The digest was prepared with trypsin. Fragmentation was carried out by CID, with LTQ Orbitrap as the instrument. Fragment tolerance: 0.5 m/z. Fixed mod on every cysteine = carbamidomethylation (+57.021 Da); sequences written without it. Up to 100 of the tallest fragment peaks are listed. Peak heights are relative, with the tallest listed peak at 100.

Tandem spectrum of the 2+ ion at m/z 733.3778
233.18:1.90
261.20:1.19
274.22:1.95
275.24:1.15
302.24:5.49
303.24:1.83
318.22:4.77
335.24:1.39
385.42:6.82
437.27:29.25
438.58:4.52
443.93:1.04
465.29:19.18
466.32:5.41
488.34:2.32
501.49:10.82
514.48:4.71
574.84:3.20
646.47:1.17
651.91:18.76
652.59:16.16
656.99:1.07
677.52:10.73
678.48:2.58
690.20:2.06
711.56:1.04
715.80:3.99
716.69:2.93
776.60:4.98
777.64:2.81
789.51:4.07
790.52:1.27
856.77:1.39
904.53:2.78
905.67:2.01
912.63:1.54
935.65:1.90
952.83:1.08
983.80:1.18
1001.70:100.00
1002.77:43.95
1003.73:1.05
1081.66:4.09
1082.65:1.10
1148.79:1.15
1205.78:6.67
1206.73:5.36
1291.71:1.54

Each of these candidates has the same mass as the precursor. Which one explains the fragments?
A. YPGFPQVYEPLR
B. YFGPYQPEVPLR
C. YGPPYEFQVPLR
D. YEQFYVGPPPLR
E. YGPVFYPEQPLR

Candidate A: YPGFPQVYEPLR. The counts of b and y ions that match are 19 for A, 7 for B, 7 for C, 5 for D and 7 for E.

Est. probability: 99%
Explained peaks: y8 at 1001.70, y8 M+1 at 1002.77, a4 at 437.27, b4 at 465.29, y11++ at 651.91, y8++ at 501.49, y5 at 677.52, y3 at 385.42, y10 at 1205.78, b4 M+1 at 466.32, y10 M+1 at 1206.73, y6 at 776.60, b3 at 318.22, y4 at 514.48, b9 at 1081.66, b7 at 789.51, y9++ at 574.84, y6 M+1 at 777.64, y7 at 904.53, y5 M+1 at 678.48, y7 M+1 at 905.67, b7 M+1 at 790.52, b9 M+1 at 1082.65